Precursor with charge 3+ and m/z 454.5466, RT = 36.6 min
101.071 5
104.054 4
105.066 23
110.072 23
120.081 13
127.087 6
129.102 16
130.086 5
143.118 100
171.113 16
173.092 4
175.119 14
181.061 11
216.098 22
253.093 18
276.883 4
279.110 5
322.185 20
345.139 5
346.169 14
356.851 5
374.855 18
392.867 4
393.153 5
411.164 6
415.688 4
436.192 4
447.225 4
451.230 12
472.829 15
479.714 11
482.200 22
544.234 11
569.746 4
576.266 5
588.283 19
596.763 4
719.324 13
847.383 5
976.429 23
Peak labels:
175.119 y1
322.185 y2
451.230 y3
588.283 y4
719.324 y5
847.383 y6
976.429 y7
171.113 b2
415.688 y6-NH3 2+
479.714 y7-H2O 2+
544.234 y8-NH3 2+
143.118 a2
216.098 int. SQ
345.139 int. SQE
101.071 immonium Q
104.054 immonium M
110.072 immonium H
120.081 immonium F
Sequence: GISQEQMHEFR 99%
PTMs: none | Theoretical neutral mass: 1360.6194 Da | Mass error: -1.0 ppm | Matched intensity: 62% | Bonds covered: 8 of 10 | Order not shown by the fragments: G1-I2, S3-Q4

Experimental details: Organism: Xenopus laevis. Digestion enzyme: trypsin. The data come from Q Exactive Plus.